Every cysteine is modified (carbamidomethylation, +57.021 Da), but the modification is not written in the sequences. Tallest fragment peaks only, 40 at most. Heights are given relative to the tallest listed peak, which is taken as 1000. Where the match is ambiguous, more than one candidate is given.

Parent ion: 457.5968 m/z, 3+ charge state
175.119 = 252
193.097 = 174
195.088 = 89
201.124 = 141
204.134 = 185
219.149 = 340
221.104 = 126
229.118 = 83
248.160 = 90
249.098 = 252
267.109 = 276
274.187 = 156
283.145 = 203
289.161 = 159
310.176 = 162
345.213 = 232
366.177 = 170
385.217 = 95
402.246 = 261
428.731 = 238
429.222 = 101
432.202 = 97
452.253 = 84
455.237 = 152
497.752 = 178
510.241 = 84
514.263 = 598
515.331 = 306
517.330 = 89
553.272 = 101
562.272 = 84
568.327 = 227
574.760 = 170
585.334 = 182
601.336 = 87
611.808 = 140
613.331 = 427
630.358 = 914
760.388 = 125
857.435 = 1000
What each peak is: [(175.119, "y1"), (289.161, "y2"), (402.246, "y3"), (515.331, "y4"), (630.358, "y5"), (385.217, "b3"), (514.263, "b4"), (613.331, "b5"), (428.731, "b7(2+)"), (585.334, "a5")]
Hits:
- VREEVKDLINR 0.99
Theoretical neutral mass: 1369.7678 Da | Error: +0.6 ppm | Bonds covered: 8 of 10 | From protein: CRISPR type III-associated protein domain-containing protein (aq_381, O66702)

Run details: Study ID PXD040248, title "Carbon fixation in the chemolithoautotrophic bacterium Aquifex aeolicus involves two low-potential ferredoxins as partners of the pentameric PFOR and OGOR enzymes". Sampled organism(s): Aquifex aeolicus. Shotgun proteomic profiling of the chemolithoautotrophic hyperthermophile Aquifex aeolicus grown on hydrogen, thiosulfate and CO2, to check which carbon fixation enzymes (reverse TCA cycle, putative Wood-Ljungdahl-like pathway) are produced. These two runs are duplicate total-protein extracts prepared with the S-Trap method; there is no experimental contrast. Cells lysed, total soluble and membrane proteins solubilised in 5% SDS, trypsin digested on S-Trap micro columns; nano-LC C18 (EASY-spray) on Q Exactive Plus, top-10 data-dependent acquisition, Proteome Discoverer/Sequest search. Recorded for this sample: strain: VF5; material: cells; medium: SME mineral medium with H2/CO2 and thiosulfate; time: late exponential phase; extract: soluble fraction. Protein cleavage by trypsin. Dissociation method: HCD.